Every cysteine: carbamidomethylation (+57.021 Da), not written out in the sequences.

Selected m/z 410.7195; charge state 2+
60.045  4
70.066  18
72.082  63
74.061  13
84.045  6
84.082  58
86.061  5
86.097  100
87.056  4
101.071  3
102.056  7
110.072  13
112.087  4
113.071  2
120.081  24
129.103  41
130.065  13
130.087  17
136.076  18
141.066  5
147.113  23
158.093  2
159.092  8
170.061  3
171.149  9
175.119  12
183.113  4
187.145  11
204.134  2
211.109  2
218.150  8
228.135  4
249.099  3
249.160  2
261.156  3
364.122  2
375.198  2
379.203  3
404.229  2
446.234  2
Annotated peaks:
147.11 y1
261.16 y2
228.14 b2
129.10 y1-H2O
130.09 y1-NH3
211.11 b2-NH3
84.08 K-NH3 immonium
86.10 L/I immonium
87.06 N immonium
120.08 F immonium
Sequence: LNFANNK - 0.99
Mods: none
Elemental formula: C36H57N11O11
Mass error: +0.7 ppm
Cleavages seen: 3 of 6
Measured neutral mass: 819.424 Da

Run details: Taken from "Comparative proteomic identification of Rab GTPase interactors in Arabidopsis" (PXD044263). The sample derives from Arabidopsis thaliana. The study sought candidate interactors of post-Golgi Rab GTPases in Arabidopsis roots. GFP-tagged RAB-A5c, RAB-A2a and RAB-G3f were pulled down with anti-GFP beads from crosslinked microsomes, with untagged wild-type Col-0 plants as control, about three replicates per line. Interactor lists were ranked by comparing the proteomes. Digestion of the proteins employed trypsin. Run on Q Exactive.